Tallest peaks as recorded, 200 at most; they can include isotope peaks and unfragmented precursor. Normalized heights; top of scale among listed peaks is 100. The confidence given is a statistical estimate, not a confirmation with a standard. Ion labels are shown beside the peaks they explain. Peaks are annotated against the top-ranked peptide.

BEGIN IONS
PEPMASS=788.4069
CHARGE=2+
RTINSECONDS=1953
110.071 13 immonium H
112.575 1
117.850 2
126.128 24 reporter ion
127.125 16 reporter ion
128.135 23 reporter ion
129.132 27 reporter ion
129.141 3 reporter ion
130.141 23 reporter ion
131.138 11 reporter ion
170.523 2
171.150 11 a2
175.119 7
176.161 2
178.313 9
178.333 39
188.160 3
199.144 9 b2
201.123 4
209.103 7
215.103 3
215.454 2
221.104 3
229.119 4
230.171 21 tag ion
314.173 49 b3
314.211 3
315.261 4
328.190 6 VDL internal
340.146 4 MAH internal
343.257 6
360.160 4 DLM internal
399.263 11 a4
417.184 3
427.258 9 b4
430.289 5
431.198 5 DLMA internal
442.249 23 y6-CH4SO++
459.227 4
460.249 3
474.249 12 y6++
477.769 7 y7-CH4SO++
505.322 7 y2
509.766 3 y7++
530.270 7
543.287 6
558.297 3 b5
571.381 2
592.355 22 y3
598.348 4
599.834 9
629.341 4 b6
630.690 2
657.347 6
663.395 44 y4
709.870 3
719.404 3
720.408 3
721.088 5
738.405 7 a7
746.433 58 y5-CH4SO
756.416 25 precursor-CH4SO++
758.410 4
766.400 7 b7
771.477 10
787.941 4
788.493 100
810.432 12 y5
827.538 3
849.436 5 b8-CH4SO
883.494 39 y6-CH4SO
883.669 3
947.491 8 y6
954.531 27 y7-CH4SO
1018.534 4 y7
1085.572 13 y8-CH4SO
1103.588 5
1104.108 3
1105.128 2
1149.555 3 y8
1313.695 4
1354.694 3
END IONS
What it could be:
1) VVDLMAHM(ox)ASK(tmt)E	0.99
Modifications: oxidation on M8 and a TMT 6/10/11-plex tag on K11 | Molecular formula: C64[13C]4H115N16[15N]O21S2 | Calculated monoisotopic mass: 1574.7999 Da | Error: -0.4 ppm | Matched intensity: 66% | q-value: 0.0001 | Source protein: Glyceraldehyde-3-phosphate dehydrogenase (GAPDH, P04406) | Protein positions: 324-335 | Taxon: Homo sapiens

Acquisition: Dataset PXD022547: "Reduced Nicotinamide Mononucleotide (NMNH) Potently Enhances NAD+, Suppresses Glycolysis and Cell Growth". Sample origin: Homo sapiens. Experimental condition: material: cultured cells. Protease used: trypsin. MS/MS on Orbitrap Fusion Lumos, fragmentation by HCD.